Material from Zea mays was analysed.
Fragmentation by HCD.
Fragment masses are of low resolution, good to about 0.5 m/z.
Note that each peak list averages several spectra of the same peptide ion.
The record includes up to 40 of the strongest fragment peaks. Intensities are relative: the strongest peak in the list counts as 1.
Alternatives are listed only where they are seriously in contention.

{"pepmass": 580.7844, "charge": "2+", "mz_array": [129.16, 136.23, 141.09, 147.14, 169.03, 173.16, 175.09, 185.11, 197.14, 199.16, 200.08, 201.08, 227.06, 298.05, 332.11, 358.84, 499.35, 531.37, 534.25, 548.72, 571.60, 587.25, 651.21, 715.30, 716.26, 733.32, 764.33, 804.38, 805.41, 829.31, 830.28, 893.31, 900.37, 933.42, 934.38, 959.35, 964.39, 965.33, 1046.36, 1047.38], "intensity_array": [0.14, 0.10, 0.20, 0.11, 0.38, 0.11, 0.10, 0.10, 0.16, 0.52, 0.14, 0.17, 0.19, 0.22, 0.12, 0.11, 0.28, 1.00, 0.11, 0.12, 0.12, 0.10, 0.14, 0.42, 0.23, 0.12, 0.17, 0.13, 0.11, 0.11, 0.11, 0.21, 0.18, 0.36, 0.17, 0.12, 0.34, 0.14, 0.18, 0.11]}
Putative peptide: VPAEINNM(+15.99)EK (99%)
Molecular formula: C48H81N13O18S | Calculated monoisotopic mass: 1159.5543 Da | Intensity explained: 37%
Ion assignments: 531.37 y9^2+, 169.03 a2, 964.39 y8, 893.31 y7, 764.33 y6, 197.14 b2, 651.21 y5, 965.33 y8 isotope, 129.16 y1-H2O, 571.60 prec-H2O^2+, 147.14 y1